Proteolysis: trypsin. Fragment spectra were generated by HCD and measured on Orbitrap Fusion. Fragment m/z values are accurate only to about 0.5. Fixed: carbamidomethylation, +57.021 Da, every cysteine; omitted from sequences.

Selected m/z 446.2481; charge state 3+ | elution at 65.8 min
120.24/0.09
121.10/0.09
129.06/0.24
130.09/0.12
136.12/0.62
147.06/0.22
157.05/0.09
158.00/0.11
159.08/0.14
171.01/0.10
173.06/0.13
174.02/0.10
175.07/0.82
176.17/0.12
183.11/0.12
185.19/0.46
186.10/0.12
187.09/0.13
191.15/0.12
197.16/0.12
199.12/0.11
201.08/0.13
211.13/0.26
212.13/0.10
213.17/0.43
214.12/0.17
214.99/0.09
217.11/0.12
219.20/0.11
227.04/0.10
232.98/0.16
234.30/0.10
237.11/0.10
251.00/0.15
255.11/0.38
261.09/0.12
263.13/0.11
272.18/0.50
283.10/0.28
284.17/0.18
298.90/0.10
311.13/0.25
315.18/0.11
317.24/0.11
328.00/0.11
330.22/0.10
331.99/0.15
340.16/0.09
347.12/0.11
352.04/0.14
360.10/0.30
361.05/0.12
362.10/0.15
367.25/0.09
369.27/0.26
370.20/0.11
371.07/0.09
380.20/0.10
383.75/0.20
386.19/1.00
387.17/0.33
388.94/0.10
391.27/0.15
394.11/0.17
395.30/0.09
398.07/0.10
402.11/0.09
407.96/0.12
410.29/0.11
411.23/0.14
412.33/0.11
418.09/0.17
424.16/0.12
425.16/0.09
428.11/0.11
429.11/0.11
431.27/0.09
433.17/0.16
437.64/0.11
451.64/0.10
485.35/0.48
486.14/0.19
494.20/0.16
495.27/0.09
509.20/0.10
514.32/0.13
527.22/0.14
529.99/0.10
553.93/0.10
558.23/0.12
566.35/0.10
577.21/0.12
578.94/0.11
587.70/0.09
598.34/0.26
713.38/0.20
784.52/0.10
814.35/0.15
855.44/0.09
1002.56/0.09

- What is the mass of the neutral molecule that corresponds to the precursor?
  1335.722 Da. Working: subtract the proton mass 1.00728 from the m/z, then multiply by 3.

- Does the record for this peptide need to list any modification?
  No, none to report.

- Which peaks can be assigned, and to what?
  175.07 (y1); 272.18 (y2); 386.19 (y3); 485.35 (y4); 598.34 (y5); 713.38 (y6); 814.35 (y7); 407.96 (y7++); 213.17 (b2); 360.10 (b3); 157.05 (y1-H2O); 255.11 (y2-NH3); 185.19 (a2); 136.12 (imm. Y); 387.17 (y3 M+1)

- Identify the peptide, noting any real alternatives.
  VLFYTDLVNPR (very high, 99%)

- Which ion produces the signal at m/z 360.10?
  m/z 360.10 is b3: the first 3 residues (VLF), charge 1+.